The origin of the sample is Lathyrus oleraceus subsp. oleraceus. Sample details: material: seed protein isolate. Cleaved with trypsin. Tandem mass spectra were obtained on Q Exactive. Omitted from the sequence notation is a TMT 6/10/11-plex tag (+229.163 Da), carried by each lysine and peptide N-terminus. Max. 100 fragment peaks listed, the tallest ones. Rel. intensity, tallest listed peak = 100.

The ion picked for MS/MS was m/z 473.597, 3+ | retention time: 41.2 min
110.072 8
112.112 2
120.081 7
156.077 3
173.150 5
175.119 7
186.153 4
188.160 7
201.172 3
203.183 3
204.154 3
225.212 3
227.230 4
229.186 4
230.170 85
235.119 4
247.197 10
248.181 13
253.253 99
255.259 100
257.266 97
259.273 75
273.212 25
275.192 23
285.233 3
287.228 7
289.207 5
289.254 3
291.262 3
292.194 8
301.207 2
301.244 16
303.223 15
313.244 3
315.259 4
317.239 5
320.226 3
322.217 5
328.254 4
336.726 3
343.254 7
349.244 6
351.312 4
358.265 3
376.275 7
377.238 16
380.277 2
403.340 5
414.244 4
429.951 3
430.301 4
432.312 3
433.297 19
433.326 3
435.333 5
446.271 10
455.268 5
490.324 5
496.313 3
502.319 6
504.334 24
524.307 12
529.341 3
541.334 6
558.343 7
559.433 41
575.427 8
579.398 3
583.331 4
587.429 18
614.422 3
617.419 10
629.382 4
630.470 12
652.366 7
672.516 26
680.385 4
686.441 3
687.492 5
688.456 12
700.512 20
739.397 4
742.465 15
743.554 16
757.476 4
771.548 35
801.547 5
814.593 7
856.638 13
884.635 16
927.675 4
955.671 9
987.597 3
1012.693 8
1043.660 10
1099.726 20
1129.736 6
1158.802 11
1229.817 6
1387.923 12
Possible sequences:
- FFQSPHASLR, 0.90
PTMs: only the fixed ones
Formula: C63[13C]4H100N17[15N]O16
Monoisotopic mass: 1417.7669 Da
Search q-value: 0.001
Protein match: Transportin-1 (KIW84_066257, A0A9D4WHM3)
Protein's organism: Pisum sativum
Peak identities: 230.170 (tag ion); 377.238 (b1); 524.307 (b2); 446.271 (y4); 110.072 (immonium H); 120.081 (immonium F); 652.366 (b3); 175.119 (y1); 349.244 (a1); 583.331 (y5); 680.385 (y6); 739.397 (b4); 496.313 (a2)